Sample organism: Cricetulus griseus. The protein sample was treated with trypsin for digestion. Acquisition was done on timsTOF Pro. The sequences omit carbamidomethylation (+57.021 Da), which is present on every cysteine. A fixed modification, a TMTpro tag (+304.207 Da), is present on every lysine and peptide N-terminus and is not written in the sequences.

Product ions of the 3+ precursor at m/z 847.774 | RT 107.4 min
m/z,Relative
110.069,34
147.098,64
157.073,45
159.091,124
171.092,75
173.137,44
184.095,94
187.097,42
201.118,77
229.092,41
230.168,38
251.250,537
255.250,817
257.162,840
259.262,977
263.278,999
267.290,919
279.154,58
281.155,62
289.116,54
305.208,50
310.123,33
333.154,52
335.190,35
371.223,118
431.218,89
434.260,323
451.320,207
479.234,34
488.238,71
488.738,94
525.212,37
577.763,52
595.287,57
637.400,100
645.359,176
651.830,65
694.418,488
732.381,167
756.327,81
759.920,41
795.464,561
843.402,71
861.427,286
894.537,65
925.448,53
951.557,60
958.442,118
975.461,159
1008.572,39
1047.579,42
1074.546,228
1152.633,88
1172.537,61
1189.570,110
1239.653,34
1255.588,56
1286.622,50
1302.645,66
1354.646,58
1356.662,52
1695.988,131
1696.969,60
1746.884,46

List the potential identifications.
EPNSENVDISSGGGVTGWK
How sure: 0.99
Next best: none

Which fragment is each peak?
- 451.320: y1
- 637.400: y2
- 694.418: y3
- 795.464: y4
- 894.537: y5
- 951.557: y6
- 1008.572: y7
- 1152.633: y9
- 1239.653: y10
- 434.260: b1
- 645.359: b3
- 732.381: b4
- 861.427: b5
- 975.461: b6
- 1074.546: b7
- 1189.570: b8
- 1302.645: b9
- 1047.579: y8-H2O
- 843.402: b5-H2O
- 958.442: b6-NH3
- 1172.537: b8-NH3
- 289.116: SSGG internal
- 159.091: imm. W

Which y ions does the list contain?
y1, y2, y3, y4, y5, y6, y7, y9 and y10.